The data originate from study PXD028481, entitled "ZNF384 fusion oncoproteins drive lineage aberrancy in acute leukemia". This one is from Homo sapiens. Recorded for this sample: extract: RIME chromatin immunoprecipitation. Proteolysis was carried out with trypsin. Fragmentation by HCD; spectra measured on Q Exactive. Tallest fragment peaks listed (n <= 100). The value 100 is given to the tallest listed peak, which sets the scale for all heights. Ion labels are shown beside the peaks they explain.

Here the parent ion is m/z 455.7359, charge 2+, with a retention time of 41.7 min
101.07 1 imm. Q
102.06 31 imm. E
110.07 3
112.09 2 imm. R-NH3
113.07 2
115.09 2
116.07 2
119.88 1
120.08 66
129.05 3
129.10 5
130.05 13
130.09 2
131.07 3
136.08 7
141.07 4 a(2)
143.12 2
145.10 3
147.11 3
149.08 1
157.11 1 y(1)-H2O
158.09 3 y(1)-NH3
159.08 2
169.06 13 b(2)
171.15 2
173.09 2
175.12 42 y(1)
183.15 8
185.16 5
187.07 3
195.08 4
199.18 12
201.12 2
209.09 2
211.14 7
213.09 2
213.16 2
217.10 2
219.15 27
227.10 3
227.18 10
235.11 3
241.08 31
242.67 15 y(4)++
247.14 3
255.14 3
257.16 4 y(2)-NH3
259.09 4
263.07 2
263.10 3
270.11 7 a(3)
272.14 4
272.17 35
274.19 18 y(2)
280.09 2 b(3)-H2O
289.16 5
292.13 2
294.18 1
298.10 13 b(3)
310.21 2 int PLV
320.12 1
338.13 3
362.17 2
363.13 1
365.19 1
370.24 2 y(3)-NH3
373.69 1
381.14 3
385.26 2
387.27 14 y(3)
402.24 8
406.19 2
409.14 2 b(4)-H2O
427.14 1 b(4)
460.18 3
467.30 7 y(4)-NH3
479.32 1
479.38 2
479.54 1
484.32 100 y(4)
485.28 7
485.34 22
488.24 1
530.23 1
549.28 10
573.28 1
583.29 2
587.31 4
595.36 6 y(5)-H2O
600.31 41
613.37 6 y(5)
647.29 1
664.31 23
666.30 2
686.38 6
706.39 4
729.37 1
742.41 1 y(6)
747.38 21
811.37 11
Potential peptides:
1) (pyro)-QGEEPLVR (prob. 99%)
Mods: cyclisation to pyroglutamate on the N-terminus; Chemical formula: C39H63N11O14; Intensity explained: 37%; Bond coverage: 6 of 7; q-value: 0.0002; Neutral mass: 909.457 Da; Order not fixed by the main ion series: Q1-G2
Likely interfering peptide: VFDM(ox)LNR, 2+, precursor 455.73. Ions: b(2) at 247.14, y(2) at 289.16, b(3) at 362.17, y(3) at 402.24, y(4) at 549.28, y(5) at 664.31, y(6) at 811.37